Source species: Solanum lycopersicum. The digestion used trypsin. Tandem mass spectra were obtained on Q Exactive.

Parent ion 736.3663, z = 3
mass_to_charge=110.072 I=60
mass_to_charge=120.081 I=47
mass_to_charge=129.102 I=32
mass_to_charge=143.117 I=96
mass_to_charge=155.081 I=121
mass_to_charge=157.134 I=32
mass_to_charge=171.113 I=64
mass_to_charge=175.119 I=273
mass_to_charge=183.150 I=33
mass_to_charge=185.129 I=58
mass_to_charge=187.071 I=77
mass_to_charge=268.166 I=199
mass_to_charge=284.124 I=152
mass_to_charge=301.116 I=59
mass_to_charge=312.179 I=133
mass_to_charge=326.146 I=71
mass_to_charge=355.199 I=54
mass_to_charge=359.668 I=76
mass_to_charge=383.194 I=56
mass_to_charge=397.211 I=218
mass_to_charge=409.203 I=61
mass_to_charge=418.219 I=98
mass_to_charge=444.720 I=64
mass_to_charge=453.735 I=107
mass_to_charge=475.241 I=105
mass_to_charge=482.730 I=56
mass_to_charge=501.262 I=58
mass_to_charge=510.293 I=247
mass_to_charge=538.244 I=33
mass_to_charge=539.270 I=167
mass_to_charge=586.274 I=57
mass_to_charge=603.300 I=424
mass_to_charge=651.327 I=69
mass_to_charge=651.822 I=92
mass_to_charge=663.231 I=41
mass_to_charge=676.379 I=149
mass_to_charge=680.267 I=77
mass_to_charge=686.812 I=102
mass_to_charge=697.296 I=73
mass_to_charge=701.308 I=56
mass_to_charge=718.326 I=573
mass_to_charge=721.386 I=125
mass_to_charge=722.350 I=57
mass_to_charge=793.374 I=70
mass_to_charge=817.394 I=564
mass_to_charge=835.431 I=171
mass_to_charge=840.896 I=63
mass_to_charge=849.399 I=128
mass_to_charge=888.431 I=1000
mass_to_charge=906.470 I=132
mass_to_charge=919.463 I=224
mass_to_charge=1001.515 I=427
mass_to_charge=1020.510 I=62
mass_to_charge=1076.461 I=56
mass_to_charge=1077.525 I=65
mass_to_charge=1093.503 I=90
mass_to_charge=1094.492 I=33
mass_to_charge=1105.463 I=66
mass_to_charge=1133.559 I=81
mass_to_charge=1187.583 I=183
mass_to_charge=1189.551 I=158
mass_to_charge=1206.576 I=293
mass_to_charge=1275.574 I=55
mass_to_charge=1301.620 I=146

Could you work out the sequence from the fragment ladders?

The neutral mass is 2206.077 Da for the 3+ precursor at m/z 736.3663.

y ladder from the C-terminus, baseline water + proton = 19.018:
y1 175.119: +156.101 = R
y2 312.179: +137.060 = H
y3 475.241: +163.062 = Y
y4 603.300: +128.059 = Q
y5 718.326: +115.026 = D
y6 817.394: +99.068 = V
y7 888.431: +71.037 = A
y8 1001.515: +113.084 = L/I
y? 1187.583: +186.068 = a gap that fits W, or A + D, or E + G (order open)
y? 1301.620: +114.037 = N
From the end of the y ladder to the whole peptide (MH+): 905.46 = a stretch of undetermined residues

Start at 1.007 (a proton) and follow the b series from the N-terminus:
b? 268.166: +267.159 = a stretch of undetermined residues
b? 510.293: +242.127 = a gap that fits E + L/I, or K + N (order open)
b? 721.386: +211.093 = a gap that fits N + P (order open)
b? 835.431: +114.045 = N
b? 906.470: +71.039 = A
b? 1020.510: +114.040 = N
b? 1077.525: +57.015 = G
b? 1206.576: +129.051 = E

Partial sequence: <gap 267.159><gap 242.127><gap 211.093>NANGELAVDQYHR. L is written for L/I.

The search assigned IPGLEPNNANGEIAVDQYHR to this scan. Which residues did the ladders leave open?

267.159 Da is IPG, whose residues add up to 267.158.
242.127 Da is LE, whose residues add up to 242.127.
211.093 Da is PN, whose residues add up to 211.096.
Whole peptide: calculated 2206.077 Da, measured 2206.077.

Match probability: 0.95
Other contenders: PIGLEPNNANGEIAVDQYHR, 0.05
What each peak is (top candidate):
m/z 110.072: imm H
m/z 143.117: int. GL-CO
m/z 155.081: int. PG
m/z 157.134: int. IA-CO
m/z 171.113: int. GL
m/z 175.119: y1
m/z 183.150: a2
m/z 185.129: int. IA
m/z 187.071: int. GE
m/z 268.166: b3
m/z 301.116: int. NGE
m/z 312.179: y2
m/z 326.146: int. PNN
m/z 359.668: y5²⁺
m/z 397.211: int. PGLE
m/z 409.203: y6²⁺
m/z 444.720: y7²⁺
m/z 475.241: y3
m/z 501.262: y8²⁺
m/z 510.293: b5
m/z 586.274: y4-NH3
m/z 603.300: y4
m/z 701.308: y5-NH3
m/z 718.326: y5
m/z 721.386: b7
m/z 817.394: y6
m/z 835.431: b8
m/z 840.896: y15-NH3²⁺
m/z 849.399: y15²⁺
m/z 888.431: y7
m/z 906.470: b9
m/z 1001.515: y8
m/z 1020.510: b10
m/z 1077.525: b11
m/z 1187.583: y10
m/z 1189.551: b12-NH3
m/z 1206.576: b12
m/z 1301.620: y11